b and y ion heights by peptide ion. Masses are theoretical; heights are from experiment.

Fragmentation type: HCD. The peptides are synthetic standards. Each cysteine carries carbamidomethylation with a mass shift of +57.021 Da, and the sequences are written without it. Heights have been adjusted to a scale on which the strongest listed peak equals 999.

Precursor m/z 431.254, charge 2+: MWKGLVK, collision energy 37
147.113 699 y(1)
246.181 400 y(2)
318.127 160 b(2)
359.265 130 y(3)
365.734 50 y(6) 2+
416.287 999 y(4)
446.222 20 b(3)
503.243 120 b(4)
544.382 939 y(5)
616.328 90 b(5)
715.396 20 b(6)
730.461 500 y(6)

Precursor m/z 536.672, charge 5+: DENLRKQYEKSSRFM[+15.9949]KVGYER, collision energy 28
175.119 83 y(1)
245.077 125 b(2)
459.231 83 y(11) 3+
524.265 999 b(8) 2+
599.298 125 y(14) 3+
623.315 42 y(5)
644.827 166 y(10) 2+
686.346 125 b(16) 3+
688.343 42 y(11) 2+

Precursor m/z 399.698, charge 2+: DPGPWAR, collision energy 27
175.119 120 y(1)
213.087 230 b(2)
246.156 130 y(2)
265.148 300 y(4) 2+
270.108 120 b(3)
293.658 110 y(5) 2+
342.185 509 y(6) 2+
432.235 240 y(3)
529.288 599 y(4)
586.310 999 y(5)
624.278 20 b(6)
683.362 30 y(6)

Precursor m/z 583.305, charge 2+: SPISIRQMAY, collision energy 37
182.081 320 y(1)
185.092 350 b(2)
253.118 50 y(2)
298.176 70 b(3)
327.700 10 b(6) 2+
385.208 40 b(4)
391.730 70 b(7) 2+
539.789 10 y(9) 2+
654.393 70 b(6)
668.318 120 y(5)
781.403 210 y(6)
782.452 110 b(7)
868.435 999 y(7)
913.492 70 b(8)
981.519 470 y(8)
984.530 50 b(9)
1078.571 40 y(9)

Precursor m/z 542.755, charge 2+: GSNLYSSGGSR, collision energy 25
145.061 20 b(2)
175.119 10 y(1)
259.104 240 b(3)
262.151 40 y(2)
319.172 20 y(3)
372.188 230 b(4)
376.194 130 y(4)
463.226 210 y(5)
470.728 40 y(9) 2+
514.244 20 y(10) 2+
535.251 90 b(5)
550.258 769 y(6)
622.283 30 b(6)
713.321 999 y(7)
826.405 150 y(8)
940.448 30 y(9)

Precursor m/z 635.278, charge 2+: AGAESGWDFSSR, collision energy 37
129.066 629 b(2)
175.119 200 y(1)
200.103 490 b(3)
262.151 100 y(2)
329.146 60 b(4)
349.183 250 y(3)
399.182 10 y(6) 2+
416.178 20 b(5)
496.251 999 y(4)
611.278 579 y(5)
797.358 260 y(6)
854.379 599 y(7)
941.411 879 y(8)
1070.454 190 y(9)
1141.491 40 y(10)
1198.512 30 y(11)

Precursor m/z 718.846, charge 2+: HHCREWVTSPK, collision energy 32
147.113 210 y(1)
244.166 999 y(2)
275.125 160 b(2)
331.198 290 y(3)
432.245 200 y(4)
453.693 120 b(6) 2+
597.267 240 b(9) 2+
650.317 430 y(10) 2+
906.379 170 b(6)
1005.447 190 b(7)
1106.495 130 b(8)
1162.567 300 y(9)
1193.527 270 b(9)
1299.626 190 y(10)

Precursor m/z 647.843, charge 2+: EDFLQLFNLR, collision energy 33
175.119 150 y(1)
245.077 589 b(2)
288.203 100 y(2)
392.145 360 b(3)
402.246 230 y(3)
505.229 50 b(4)
549.314 619 y(4)
633.288 20 b(5)
662.398 849 y(5)
746.372 10 b(6)
790.457 999 y(6)
903.541 350 y(7)
1050.609 110 y(8)
1165.636 20 y(9)

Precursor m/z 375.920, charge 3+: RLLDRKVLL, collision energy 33
132.102 290 y(1)
245.186 40 y(2)
270.192 100 b(2)
314.729 20 y(5) 2+
327.706 140 b(5) 2+
391.753 999 b(6) 2+
441.288 370 b(7) 2+
497.830 210 b(8) 2+
498.303 350 b(4)
654.405 70 b(5)
856.561 20 y(7)